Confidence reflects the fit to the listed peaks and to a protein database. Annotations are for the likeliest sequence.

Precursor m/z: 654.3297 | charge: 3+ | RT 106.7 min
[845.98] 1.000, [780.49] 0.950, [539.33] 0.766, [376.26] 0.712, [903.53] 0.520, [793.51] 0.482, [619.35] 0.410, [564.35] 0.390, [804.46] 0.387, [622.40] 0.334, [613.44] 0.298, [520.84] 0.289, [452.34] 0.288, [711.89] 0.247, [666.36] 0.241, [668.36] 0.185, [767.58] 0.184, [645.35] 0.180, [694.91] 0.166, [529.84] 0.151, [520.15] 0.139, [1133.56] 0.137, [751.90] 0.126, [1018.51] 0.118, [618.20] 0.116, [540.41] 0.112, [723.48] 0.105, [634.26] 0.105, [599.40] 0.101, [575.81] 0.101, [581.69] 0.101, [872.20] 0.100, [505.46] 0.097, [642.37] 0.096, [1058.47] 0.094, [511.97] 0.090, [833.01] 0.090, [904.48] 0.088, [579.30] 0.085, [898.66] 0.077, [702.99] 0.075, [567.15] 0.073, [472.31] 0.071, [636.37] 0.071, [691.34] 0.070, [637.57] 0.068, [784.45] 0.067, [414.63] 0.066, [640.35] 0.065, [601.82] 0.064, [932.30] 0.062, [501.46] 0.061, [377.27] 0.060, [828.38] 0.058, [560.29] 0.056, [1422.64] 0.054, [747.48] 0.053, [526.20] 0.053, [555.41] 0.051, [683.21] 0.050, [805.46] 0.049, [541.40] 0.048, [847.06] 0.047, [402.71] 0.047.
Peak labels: 376.26 (y1), 377.27 (y1 isotope), 402.71 (b5 2+), 414.63 (y4 2+), 452.34 (b6 2+), 472.31 (y5 2+), 520.84 (y6-H2O 2+), 529.84 (y6 2+), 539.33 (y2), 540.41 (y2 isotope), 579.30 (y7 2+), 634.26 (b3), 668.36 (y3), 691.34 (b4), 702.99 (b10-H2O 2+), 711.89 (b10 2+), 784.45 (b11-H2O 2+), 793.51 (b11 2+), 804.46 (b5), 805.46 (b5 isotope), 828.38 (y4), 903.53 (b6), 904.48 (b6 isotope), 1018.51 (b7), 1058.47 (y6), 1133.56 (b8), 1422.64 (b10)
Interpretation: (+229.16)-QFEGLVDDC(+57.02)EYK(+229.16)
Probability: 0.99
Other candidates: n/a
Molecular formula: C81[13C]8H135N17[15N]2O28S
Calculated mass: 1959.9654 Da
Precursor error: +1.0 ppm
Intensity explained: 46%
Bond coverage: 9 of 11
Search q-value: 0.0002
Protein: Disks large-associated protein 5 (DLGAP5, Q15398)
Position in protein: 484-495
Stretches of unproven order: Q1-E3

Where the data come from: Species of origin: Homo sapiens. Proteins were proteolysed with trypsin. Fragmentation by CID; spectra measured on Orbitrap Fusion Lumos. Fragments were measured at unit resolution, so match them within 0.5 m/z.